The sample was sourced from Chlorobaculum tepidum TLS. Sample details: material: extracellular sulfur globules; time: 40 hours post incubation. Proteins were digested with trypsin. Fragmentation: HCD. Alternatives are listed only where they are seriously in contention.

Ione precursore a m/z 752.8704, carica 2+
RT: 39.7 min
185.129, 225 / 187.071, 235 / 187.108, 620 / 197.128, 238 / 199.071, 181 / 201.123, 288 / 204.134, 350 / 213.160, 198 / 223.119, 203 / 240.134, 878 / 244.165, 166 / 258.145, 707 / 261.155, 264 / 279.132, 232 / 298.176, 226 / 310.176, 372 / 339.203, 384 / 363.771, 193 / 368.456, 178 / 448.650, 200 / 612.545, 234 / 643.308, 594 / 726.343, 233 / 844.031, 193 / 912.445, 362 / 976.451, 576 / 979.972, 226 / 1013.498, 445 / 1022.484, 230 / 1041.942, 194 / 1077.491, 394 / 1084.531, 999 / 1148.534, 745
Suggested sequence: GISVATSVM[Oxidation]GFEYK
Probability correct: 90%
Other candidates: none close
Modifications: oxidation on M9
Chemical formula: C67H105N15O22S
Monoisotopic mass: 1503.7279 Da
Precursor error: -1.1 ppm
Bond coverage: 6 of 13
From protein: Peptide chain release factor 3 (prfC, Q8KE72)
Location: 64-77
Species: Chlorobaculum tepidum
Measured neutral mass: 1503.726 Da
What each peak is:
- y10-CH4SO, 1084.531
- b3-H2O, 240.134
- y10, 1148.534
- b3, 258.145
- y5, 643.308
- y8, 976.451
- y9-CH4SO, 1013.498
- y9, 1077.491
- b4-H2O, 339.203
- y2, 310.176
- y8-CH4SO, 912.445
- y6-CH4SO, 726.343